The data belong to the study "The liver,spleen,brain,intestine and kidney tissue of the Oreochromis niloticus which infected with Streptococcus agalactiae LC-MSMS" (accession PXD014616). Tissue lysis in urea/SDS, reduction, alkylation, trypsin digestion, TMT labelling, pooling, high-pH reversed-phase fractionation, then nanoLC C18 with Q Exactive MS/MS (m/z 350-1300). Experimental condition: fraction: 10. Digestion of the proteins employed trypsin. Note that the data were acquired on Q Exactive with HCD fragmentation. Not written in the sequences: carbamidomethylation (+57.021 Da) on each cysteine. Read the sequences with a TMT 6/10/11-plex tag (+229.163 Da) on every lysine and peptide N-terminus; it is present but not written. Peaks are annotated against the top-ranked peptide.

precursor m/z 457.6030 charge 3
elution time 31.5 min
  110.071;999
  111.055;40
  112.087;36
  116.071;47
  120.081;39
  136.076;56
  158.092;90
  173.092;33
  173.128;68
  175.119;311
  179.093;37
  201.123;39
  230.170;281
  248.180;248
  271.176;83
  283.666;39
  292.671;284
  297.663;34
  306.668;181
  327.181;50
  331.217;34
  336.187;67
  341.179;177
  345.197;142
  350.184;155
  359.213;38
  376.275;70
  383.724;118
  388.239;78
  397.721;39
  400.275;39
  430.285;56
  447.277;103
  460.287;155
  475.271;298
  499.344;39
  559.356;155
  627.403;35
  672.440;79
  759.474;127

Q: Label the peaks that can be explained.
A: 175.119 = y1 +R, 460.287 = y4 +TAL, 559.356 = y5 +V, 672.440 = y6 +L, 759.474 = y7 +S, 331.217 = b1 +T, 388.239 = b2 +G, 475.271 = b3 +S, 306.668 = b4++ +H, 350.184 = b5++ +S, 158.092 = y1-NH3, 271.176 = y2-NH3, 297.663 = b4-H2O++, 341.179 = b5-H2O++, 397.721 = b6-H2O++, 447.277 = a3, 173.092 = internal TA, 173.128 = internal SL-CO, 201.123 = internal SL, 110.071 = imm H, 112.087 = imm R-NH3, 230.170 = intact tag

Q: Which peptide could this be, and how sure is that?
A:
1. TGSHSLVTALR: 0.99

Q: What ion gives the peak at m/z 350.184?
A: The peak at m/z 350.184 comes from b5++, that is, the first 5 residues (TGSHS), charge 2+.

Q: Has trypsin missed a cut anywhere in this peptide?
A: Zero missed sites.

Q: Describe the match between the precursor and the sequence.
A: Referenced to the computed m/z of 457.6033, the error is -0.6 ppm.